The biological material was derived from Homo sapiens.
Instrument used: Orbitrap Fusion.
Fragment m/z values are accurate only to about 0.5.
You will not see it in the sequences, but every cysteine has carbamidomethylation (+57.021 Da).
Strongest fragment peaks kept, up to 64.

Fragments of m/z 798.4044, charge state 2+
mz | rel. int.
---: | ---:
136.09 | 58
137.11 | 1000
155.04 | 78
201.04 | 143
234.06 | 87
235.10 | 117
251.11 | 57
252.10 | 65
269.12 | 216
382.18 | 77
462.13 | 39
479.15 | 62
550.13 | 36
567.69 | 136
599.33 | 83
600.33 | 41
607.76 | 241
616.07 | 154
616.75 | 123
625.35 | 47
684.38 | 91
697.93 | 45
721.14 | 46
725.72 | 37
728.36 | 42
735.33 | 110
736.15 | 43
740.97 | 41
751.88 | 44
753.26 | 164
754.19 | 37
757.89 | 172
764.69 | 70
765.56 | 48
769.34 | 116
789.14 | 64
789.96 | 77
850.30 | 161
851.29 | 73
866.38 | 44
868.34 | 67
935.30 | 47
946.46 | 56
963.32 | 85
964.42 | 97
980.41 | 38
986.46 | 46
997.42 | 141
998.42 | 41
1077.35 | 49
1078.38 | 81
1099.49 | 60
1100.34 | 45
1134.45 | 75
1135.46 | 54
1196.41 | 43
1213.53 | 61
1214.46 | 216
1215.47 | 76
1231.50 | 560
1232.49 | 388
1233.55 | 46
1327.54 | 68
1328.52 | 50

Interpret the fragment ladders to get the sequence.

Since the precursor at m/z 798.4044 has charge 2+, its neutral mass is 1594.794 Da.

The y ions, taken from the C-terminus, build up from water plus a proton (19.018):
y ion 155.04: +136.02 = an unresolved gap
y ion 269.12: +114.08 = N
y ion 382.18: +113.06 = L/I
y ion 625.35: +243.17 = possibly D + K/Q, or E + N, or G + W, or R + S (order not shown)
y ion 753.26: +127.91 = K/Q
y ion 868.34: +115.08 = D
y ion 997.42: +129.08 = E
y ion 1134.45: +137.03 = H
y ion 1231.50: +97.05 = P
From the end of the y ladder to the whole peptide (MH+): 364.30 = an unresolved gap

b series from the N-terminal end, starting value H+ (1.007):
b ion 462.13: +461.12 = an unresolved gap
b ion 599.33: +137.20 = H
b ion 728.36: +129.03 = E
b ion 1099.49: +371.13 = an unresolved gap
b ion 1214.46: +114.97 = D
b ion 1327.54: +113.08 = L/I
Whole peptide (MH+, less water) minus the last b ion: 250.25 = possibly H + L/I, or S + Y (order not shown)

Given the precursor mass, the b ion at 1099.49 and the y ion at 625.35 break bonds that are 128.03 apart: K/Q

Together the steps give [364.30 Da]PHED(K/Q)(K/Q)DLN[136.02 Da], with each open stretch written as its mass. Mass does not tell L from I, so L stands for either.

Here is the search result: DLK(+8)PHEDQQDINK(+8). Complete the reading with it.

364.30 = DLK(+8) (calculated 364.220)
136.02 = K(+8) (calculated 136.109)
Total: 1594.792 Da calculated, 1594.794 Da from the precursor.

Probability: 99%
Explained peaks: {"y1 +K(+8)": 155.04, "y2 +N": 269.12, "y3 +I": 382.18, "y5 +QD": 625.35, "y6 +Q": 753.26, "y7 +D": 868.34, "y8 +E": 997.42, "y9 +H": 1134.45, "y9 2+": 567.69, "y10 +P": 1231.50, "y10 2+": 616.75, "y11 2+ +K(+8)": 684.38, "y12 2+ +L": 740.97, "b4": 462.13, "b5 +H": 599.33, "b6 +E": 728.36, "b9 +DQQ": 1099.49, "b10 +D": 1214.46, "b11 +I": 1327.54, "y1-H2O": 137.11, "y2-H2O": 251.11, "y2-NH3": 252.10, "y4-H2O": 479.15, "y6-H2O": 735.33, "y7-H2O": 850.30, "y8-NH3": 980.41, "y10-H2O": 1213.53, "b10-H2O": 1196.41, "a2": 201.04, "b5 13C": 600.33, "y6-H2O 13C": 736.15, "y6 13C": 754.19, "y8 13C": 998.42, "b9 13C": 1100.34, "y9 13C": 1135.46, "b10 13C": 1215.47, "y10 13C": 1232.49, "b11 13C": 1328.52}